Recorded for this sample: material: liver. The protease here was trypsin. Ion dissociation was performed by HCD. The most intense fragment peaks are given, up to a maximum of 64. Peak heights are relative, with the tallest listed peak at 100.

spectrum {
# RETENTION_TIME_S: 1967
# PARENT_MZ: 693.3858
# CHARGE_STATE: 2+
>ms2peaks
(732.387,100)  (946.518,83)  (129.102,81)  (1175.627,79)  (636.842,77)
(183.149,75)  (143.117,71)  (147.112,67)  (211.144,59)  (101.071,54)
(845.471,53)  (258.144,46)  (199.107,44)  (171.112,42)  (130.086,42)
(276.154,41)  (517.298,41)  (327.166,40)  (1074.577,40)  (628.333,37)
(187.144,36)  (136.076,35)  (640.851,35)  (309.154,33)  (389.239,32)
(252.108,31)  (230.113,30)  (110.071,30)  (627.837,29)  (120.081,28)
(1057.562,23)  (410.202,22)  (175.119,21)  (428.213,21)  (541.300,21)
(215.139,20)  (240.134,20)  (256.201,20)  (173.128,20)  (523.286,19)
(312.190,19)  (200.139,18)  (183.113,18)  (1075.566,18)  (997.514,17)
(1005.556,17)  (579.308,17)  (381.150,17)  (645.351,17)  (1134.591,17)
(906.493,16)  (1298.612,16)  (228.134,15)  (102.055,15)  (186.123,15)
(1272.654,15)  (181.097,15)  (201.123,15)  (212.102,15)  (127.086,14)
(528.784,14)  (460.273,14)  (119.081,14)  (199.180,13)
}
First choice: LPTQTISQGAIEK - very high
Mass error: +0.6 ppm; Matched intensity: 74%; Order not fixed by the main ion series: none
Peak assignments:
732.387,y7
946.518,y9
129.102,y1-18
1175.627,y11
636.842,y12^2+
183.149,a2
147.112,y1
211.144,b2
101.071,imm(Q)
845.471,y8
258.144,y2-18
199.107,internal PT
171.112,internal PT-28
130.086,y1-17
276.154,y2
517.298,y5
327.166,internal PTQ
1074.577,y10
628.333,y6-17
187.144,internal TI-28
309.154,internal PTQ-18
389.239,y3
230.113,internal TQ
627.837,y12-18^2+
1057.562,y10-17
428.213,internal PTQT
541.300,b5
215.139,internal TI
173.128,internal IS-28
523.286,b5-18
312.190,b3
183.113,internal IS-18
579.308,y11-18^2+
645.351,y6
102.055,imm(E)
181.097,internal PT-18
201.123,internal IS
212.102,internal TQ-18
528.784,y10-18^2+
460.273,y4